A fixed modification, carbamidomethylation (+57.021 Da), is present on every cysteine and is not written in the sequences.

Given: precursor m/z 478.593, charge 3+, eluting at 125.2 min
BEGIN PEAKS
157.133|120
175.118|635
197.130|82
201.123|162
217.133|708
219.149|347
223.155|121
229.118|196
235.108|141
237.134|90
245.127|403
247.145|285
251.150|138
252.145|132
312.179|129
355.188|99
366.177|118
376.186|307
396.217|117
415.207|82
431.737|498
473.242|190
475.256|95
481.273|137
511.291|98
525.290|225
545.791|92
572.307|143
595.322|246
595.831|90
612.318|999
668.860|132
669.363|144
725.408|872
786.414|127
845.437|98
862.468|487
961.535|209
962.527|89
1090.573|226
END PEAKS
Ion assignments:
m/z 175.12: y1 +R
m/z 312.18: y2 +H
m/z 525.29: y4 +NV
m/z 612.32: y5 +S
m/z 725.41: y6 +L
m/z 862.47: y7 +H
m/z 431.74: y7^2
m/z 961.54: y8 +V
m/z 481.27: y8^2
m/z 1090.57: y9 +E
m/z 545.79: y9^2
m/z 595.32: y10^2 +V
m/z 668.86: y11^2 +F
m/z 245.13: b2 +PF
m/z 473.24: b4 +VE
m/z 572.31: b5 +V
m/z 355.19: b6^2 +H
m/z 845.44: y7-NH3
m/z 217.13: a2
m/z 201.12: int. LS
m/z 219.15: int. FV-CO
m/z 223.16: int. HL-CO
m/z 229.12: int. VE
m/z 237.13: int. VH
m/z 247.15: int. FV
m/z 251.15: int. HL
m/z 366.18: int. EVH
m/z 376.19: int. FVE
m/z 475.26: int. FVEV
m/z 669.36: y11^2 M+1
Rank 1: PFVEVHLSNVHR - confident, 99%
Modified residues: none
Bond coverage: 10 of 11
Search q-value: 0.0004
From protein: 3-dehydroquinate dehydratase (aroQ, Q1LIU1)
Location: 108-119
Observed mass: 1432.757 Da
Stretches of unproven order: N9-V10

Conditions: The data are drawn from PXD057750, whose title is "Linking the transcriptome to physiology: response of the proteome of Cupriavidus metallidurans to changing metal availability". The sample material stems from Cupriavidus metallidurans CH34. Sample conditions: medium: Tris-buffered mineral salt medium with sodium gluconate. Proteolytic enzyme: trypsin. Spectra were acquired by HCD fragmentation; the instrument was Orbitrap Exploris 480.